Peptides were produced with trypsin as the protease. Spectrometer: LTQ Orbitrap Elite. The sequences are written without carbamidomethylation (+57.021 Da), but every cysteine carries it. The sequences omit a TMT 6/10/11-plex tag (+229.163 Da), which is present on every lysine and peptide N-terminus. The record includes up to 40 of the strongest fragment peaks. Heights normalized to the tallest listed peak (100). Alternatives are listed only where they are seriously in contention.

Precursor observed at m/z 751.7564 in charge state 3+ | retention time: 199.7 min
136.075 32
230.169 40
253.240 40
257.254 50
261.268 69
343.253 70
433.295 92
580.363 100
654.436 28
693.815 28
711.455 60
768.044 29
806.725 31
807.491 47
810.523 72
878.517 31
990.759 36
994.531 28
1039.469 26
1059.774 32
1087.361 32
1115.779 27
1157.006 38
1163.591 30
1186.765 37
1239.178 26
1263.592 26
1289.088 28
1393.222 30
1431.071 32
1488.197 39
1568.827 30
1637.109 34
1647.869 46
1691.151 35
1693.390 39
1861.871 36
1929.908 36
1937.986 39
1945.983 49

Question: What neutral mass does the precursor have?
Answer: Subtract 1.00728 from the m/z and multiply the result by 3: 2252.247 Da.

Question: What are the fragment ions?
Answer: 136.075 (immonium Y) | 230.169 (cleaved tag) | 343.253 (b1+) | 433.295 (y2+) | 580.363 (y3+) | 654.436 (b4+) | 711.455 (b5+) | 807.491 (y5+) | 810.523 (b6+) | 878.517 (y6+)

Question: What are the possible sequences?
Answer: IPITGVYDDATANLFGK
Probability: 0.99

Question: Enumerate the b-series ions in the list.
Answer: b1, b4, b5 and b6.